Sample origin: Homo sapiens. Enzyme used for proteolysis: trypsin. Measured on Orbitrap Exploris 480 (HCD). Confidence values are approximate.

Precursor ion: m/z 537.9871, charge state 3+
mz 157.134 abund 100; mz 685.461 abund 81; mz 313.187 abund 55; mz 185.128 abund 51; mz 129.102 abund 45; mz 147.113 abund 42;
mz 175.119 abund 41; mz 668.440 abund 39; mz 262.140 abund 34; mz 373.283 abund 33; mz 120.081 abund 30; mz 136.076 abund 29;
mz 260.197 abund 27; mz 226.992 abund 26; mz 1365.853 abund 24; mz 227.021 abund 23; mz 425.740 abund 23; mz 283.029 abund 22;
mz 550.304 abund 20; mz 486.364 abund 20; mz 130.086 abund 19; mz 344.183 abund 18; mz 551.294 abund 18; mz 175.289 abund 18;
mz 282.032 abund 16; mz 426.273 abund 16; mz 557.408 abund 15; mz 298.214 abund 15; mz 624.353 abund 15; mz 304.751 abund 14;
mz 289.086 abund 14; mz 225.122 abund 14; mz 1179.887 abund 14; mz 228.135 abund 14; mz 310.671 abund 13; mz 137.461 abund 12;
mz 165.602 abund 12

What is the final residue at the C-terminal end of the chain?
Residue: lysine (K).

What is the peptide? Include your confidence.
AIQLNSNSVQALLLK
Confidence: near certain, 99%

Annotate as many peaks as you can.
a2 157.13
y6 685.46
b3 313.19
b2 185.13
y1-H2O 129.10
y1 147.11
y6-NH3 668.44
y3 373.28
y2 260.20
y4 486.36
y1-NH3 130.09
b4 426.27
y5 557.41
internal ALL 298.21
internal LN 228.14

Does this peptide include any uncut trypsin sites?
The peptide contains none.